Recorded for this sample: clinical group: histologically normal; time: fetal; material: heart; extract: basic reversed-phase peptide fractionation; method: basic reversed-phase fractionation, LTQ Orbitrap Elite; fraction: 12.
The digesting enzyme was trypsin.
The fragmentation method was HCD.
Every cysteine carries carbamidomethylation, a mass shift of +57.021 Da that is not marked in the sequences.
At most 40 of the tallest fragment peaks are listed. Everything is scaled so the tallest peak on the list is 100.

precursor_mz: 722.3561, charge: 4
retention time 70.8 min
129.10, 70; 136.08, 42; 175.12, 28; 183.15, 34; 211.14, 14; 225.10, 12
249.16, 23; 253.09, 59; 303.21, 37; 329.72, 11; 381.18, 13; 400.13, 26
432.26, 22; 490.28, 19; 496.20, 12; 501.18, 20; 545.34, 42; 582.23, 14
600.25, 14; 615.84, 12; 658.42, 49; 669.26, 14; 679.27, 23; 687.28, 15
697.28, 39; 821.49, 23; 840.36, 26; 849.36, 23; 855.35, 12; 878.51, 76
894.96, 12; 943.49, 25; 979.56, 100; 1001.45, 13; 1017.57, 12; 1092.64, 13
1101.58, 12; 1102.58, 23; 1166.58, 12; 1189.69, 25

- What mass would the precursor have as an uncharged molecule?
  In daltons, 2885.395, from (m/z − 1.00728) × 4.

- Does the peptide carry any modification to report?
  Yes, it has oxidation on M3.

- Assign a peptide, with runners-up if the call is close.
    DHM[+15.9949]TVSWKPPADDGGSPITGYLLEKR 99%

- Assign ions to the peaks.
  [(136.08, "immonium Y"), (175.12, "y1"), (183.15, "internal PI-CO"), (211.14, "internal PI"), (225.10, "a2"), (253.09, "b2"), (303.21, "y2"), (329.72, "y5^2"), (381.18, "internal PPAD"), (400.13, "b3"), (432.26, "y3"), (490.28, "y8^2"), (496.20, "internal PPADD"), (501.18, "b4"), (545.34, "y4"), (582.23, "b5-H2O"), (600.25, "b5"), (658.42, "y5"), (669.26, "b6-H2O"), (687.28, "b6"), (821.49, "y6"), (840.36, "b16-H2O^2"), (849.36, "b16^2"), (855.35, "b7-H2O"), (878.51, "y7"), (894.96, "y17^2"), (943.49, "y18^2"), (979.56, "y8"), (1001.45, "b8"), (1092.64, "y9"), (1189.69, "y10")]